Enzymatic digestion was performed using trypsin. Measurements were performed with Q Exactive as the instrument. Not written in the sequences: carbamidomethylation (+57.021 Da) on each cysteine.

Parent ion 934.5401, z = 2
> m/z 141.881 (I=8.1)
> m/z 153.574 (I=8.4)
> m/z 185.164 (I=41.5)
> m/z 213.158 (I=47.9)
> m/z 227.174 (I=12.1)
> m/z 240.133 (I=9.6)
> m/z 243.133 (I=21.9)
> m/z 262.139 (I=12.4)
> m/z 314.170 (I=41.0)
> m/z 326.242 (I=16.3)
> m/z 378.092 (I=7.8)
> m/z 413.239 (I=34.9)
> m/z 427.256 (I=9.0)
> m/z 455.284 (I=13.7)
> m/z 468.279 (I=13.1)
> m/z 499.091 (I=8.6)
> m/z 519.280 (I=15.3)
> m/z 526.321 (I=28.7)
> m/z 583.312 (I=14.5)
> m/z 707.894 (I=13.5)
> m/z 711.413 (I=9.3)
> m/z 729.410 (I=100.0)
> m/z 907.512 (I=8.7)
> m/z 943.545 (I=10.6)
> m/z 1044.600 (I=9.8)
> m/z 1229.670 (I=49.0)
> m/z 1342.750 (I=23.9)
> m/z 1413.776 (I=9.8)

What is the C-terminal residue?
The residue is lysine (K).

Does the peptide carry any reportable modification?
No modification to report.

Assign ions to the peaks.
y2 +DK at 262.14; y4 +EK at 519.28; y6 +PI at 729.41; y8 +TI at 943.55; y9 +T at 1044.60; y11 +GQ at 1229.67; y12 +I at 1342.75; y13 +A at 1413.78; b2 +IV at 213.16; b3 +L at 326.24; b4 +E at 455.28; b5 +A at 526.32; b9-H2O at 907.51; a2 at 185.16; LE internal at 243.13; LEA internal at 314.17; VLEA internal at 413.24; LEAI internal at 427.26; PIEK internal at 468.28

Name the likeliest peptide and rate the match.
IVLEAIGQTTIPIEKDK [very strong]

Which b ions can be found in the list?
b2, b3, b4 and b5.

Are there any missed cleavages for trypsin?
1, on the C-terminal side of K15.

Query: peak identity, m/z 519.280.
Ion: y4. m/z: 519.280. Corresponds to the last 4 residues (EKDK), charge 1+.